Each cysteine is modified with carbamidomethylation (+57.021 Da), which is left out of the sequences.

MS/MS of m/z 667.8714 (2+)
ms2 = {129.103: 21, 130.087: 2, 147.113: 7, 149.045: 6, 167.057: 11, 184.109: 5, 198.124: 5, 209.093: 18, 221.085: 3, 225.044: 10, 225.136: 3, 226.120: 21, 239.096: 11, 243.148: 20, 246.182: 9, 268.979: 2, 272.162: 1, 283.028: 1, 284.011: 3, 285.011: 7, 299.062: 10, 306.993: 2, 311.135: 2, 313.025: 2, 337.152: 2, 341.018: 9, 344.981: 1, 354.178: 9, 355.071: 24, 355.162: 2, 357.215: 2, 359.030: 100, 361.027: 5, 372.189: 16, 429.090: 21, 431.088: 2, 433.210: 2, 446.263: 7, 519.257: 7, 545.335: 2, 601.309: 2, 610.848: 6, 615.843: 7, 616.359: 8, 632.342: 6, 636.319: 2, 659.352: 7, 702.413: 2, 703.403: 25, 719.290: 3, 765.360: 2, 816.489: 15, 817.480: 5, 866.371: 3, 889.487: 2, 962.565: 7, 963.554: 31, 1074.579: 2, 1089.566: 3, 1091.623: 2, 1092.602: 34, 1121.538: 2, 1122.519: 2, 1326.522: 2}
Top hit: NKEFISAVAQ(+0.98)VK
Confidence: firm
Modified residues: deamidation on Q10
Elemental formula: C60H99N15O19
Precursor mass error: +3.1 ppm
Backbone bonds with an ion: 10 of 11
Protein: Protein furry homolog-like (FRYL, O94915)
Protein positions: 2914-2925
Observed mass: 1333.728 Da
Order not shown by the fragments: A9-Q10
Fragment matches: 1092.602 = y10; 963.554 = y9; 703.403 = y7; 129.103 = y1-H2O; 226.120 = b2-NH3; 243.148 = b2; 372.189 = b3; 816.489 = y8; 246.182 = y2; 354.178 = b3-H2O; 616.359 = y6; 446.263 = y4; 659.352 = prec-NH3++; 147.113 = y1; 519.257 = b4; 610.848 = y11++; 632.342 = b5; 225.136 = b2-H2O; 1089.566 = b10; 545.335 = y5; 1074.579 = y10-H2O; 130.087 = y1-NH3; 357.215 = y3-H2O; 889.487 = b8; 355.162 = b3-NH3; 272.162 = ISA internal

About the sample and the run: Sample organism: Homo sapiens. The enzyme used for digestion was trypsin. The data were collected using HCD fragmentation.